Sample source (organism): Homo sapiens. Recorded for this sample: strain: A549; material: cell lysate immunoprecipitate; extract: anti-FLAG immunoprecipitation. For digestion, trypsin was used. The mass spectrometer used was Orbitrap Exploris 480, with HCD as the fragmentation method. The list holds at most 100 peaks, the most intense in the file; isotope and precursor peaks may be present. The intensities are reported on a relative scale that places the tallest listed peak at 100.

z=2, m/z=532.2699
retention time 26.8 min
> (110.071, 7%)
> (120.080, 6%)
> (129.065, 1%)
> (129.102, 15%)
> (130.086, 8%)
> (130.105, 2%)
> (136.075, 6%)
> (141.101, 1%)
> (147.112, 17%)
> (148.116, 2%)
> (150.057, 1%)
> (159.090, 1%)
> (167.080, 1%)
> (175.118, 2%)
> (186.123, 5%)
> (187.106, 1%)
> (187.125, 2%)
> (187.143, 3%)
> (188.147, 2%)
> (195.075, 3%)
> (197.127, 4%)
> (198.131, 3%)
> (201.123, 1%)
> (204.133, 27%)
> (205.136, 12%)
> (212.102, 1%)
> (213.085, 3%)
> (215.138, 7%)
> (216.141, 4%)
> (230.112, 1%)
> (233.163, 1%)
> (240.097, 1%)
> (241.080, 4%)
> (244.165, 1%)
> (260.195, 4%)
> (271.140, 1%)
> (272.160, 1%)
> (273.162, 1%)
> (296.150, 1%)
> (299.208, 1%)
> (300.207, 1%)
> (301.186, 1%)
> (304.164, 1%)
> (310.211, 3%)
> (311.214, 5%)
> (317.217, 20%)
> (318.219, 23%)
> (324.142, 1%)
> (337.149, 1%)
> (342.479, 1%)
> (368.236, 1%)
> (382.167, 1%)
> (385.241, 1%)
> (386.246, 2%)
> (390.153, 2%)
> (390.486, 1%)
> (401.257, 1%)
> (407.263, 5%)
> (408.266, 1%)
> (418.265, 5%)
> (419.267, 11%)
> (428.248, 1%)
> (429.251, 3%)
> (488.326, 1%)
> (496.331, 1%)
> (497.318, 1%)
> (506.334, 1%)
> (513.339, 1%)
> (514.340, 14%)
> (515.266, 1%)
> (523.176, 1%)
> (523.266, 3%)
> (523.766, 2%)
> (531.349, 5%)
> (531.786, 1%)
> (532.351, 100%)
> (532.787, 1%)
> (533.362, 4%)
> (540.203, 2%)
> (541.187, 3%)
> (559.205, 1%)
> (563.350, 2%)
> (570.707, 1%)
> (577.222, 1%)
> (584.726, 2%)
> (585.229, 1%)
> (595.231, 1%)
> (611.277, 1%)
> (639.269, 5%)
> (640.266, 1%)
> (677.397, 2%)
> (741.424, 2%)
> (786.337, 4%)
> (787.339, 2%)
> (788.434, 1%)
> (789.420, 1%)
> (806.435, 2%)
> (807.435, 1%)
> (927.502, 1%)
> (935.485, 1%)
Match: QEENGVFIK
Confidence: 99%
PTMs: none
Chemical formula: C47H74N12O16
Calculated monoisotopic mass: 1062.5346 Da
Precursor mass error: -8.8 ppm
Cleavages seen: 8 of 8
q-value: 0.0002
Protein match: tRNA (guanine(27)-N(2))-dimethyltransferase (TRMT1L, Q7Z2T5)
Taxon: Homo sapiens
Residues whose order the peaks leave open: none
Assigned peaks: 120.080 imm. F, 129.102 y1-H2O, 130.086 y1-NH3, 130.105 y1-H2O isotope, 147.112 y1, 148.116 y1 isotope, 230.112 a2, 240.097 b2-H2O, 241.080 b2-NH3, 260.195 y2, 271.140 internal NGV, 304.164 internal GVF, 407.263 y3, 408.266 y3 isotope, 506.334 y4, 523.266 prec-H2O++, 523.766 prec-H2O++ isotope, 540.203 b5-H2O, 541.187 b5-NH3, 563.350 y5, 639.269 b6-H2O, 677.397 y6, 786.337 b7-H2O, 787.339 b7-H2O isotope, 788.434 y7-H2O, 789.420 y7-NH3, 806.435 y7, 807.435 y7 isotope, 935.485 y8
Further peaks fit a co-eluting peptide: HWGGNVLGPK, charge 2, m/z 532.78; its peaks: 244.165 y2, 301.186 y3, 324.142 b2, 513.339 y5, 741.424 y8, 927.502 y9